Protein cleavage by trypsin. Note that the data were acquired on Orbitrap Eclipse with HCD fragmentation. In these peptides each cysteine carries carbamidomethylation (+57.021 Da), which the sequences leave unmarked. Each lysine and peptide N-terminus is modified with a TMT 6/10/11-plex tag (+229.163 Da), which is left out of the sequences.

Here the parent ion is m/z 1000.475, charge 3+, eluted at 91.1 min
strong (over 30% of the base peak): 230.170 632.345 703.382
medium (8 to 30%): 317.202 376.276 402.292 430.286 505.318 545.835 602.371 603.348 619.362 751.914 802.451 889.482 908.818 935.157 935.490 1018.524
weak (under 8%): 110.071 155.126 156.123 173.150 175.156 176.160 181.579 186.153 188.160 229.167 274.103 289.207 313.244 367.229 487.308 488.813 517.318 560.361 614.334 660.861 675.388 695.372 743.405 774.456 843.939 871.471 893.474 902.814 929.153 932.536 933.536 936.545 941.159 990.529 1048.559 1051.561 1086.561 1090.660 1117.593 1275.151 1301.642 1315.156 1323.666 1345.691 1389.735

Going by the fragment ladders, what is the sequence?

The precursor at m/z 1000.475 with charge 3+ has a neutral mass of 2998.403 Da.

From a start of water plus a proton (19.018), the y ions read from the C-terminal end:
y1 376.276: +357.258 = K(+229.16)
y2 505.318: +129.042 = E
y3 619.362: +114.044 = N
y5 1090.660: +471.298 = a mass that would fit K(+229.16) + N
Beyond the last y ion, up to the whole peptide (MH+): 1908.75 = an open gap

Here is the b series, read from the N-terminus and starting from a proton (1.007):
b1 317.202: +316.195 = S with the terminal +229.16
b2 430.286: +113.084 = L/I
b3 517.318: +87.032 = S
b4 632.345: +115.027 = D
b5 703.382: +71.037 = A
b6 802.451: +99.069 = V
b7 889.482: +87.031 = S
b8 1018.524: +129.042 = E
b9 1117.593: +99.069 = V

From b 1117.593, y 1090.660 and the neutral mass: 792.16 = an open gap

Result: SLSDAVSEV<792.16><471.298>NEK, incomplete where a mass is shown. I and L are not distinguished.

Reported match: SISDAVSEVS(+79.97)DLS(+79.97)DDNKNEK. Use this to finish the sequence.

Gap 792.16 -> S(+79.97)DLS(+79.97)DD (792.162)
Gap 471.298 -> NK(+229.16) (471.301)
Its calculated mass is 2998.403 Da, and the precursor gives 2998.403.

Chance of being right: 99%
Fragment ions: 376.276 = y1, 505.318 = y2, 619.362 = y3, 488.813 = y4²⁺, 1090.660 = y5, 545.835 = y5²⁺, 603.348 = y6²⁺, 660.861 = y7²⁺, 317.202 = b1, 430.286 = b2, 517.318 = b3, 632.345 = b4, 703.382 = b5, 802.451 = b6, 889.482 = b7, 1018.524 = b8, 1117.593 = b9, 487.308 = y2-H2O, 1389.735 = y8-H3PO4, 695.372 = y8-H3PO4²⁺, 751.914 = y9-H3PO4²⁺, 614.334 = b4-H2O, 871.471 = b7-H2O, 1301.642 = b11-H3PO4, 289.207 = a1, 402.292 = a2, 675.388 = a5, 774.456 = a6, 990.529 = a8, 274.103 = internal SDA, 230.170 = whole tag